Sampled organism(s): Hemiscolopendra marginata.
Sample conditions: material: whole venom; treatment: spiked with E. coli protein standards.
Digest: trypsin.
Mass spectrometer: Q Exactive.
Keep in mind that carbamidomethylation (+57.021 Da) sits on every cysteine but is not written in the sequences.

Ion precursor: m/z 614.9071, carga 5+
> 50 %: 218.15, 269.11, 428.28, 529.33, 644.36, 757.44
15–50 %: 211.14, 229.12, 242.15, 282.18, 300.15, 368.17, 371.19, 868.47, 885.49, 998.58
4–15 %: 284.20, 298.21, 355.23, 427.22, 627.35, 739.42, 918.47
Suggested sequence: unassigned